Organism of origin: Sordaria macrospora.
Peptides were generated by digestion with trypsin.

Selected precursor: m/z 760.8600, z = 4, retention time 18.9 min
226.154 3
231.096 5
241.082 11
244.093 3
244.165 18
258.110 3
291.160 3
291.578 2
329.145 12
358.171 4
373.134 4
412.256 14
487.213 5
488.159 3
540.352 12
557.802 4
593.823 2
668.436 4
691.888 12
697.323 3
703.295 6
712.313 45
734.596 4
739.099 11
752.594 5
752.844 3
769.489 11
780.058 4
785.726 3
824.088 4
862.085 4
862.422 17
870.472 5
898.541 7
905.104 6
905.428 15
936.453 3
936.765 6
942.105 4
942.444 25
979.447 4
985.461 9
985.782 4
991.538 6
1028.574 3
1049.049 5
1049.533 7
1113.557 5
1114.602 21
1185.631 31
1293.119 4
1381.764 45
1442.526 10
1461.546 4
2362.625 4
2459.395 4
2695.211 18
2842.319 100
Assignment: AQEEDDQEDIENKDPVASEETKKPAPK [very likely, 90%]
Modified residues: none
Chemical formula: C126H202N34O53
Calculated mass: 3039.4156 Da
Error: -1.6 ppm
Share of listed intensity explained: 36%
Backbone bonds with an ion: 10 of 26
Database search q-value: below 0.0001
From protein: Apurinic-apyrimidinic endonuclease 1 (SMACR_00377, A0A8S8ZLB2)
Position in protein: 71-97
Protein's organism: Sordaria macrospora
Observed mass: 3039.411 Da
Explained peaks: y2 at 244.165; y4 at 412.256; y5 at 540.352; y6 at 668.436; y7 at 769.489; y8 at 898.541; y10 at 1114.602; y10^2 at 557.802; y11 at 1185.631; y13 at 1381.764; b3 at 329.145; y2-H2O at 226.154; y24-NH3 at 2695.211; int NKD at 358.171; int DQE at 373.134; int ENKD at 487.213; int EDDQ at 488.159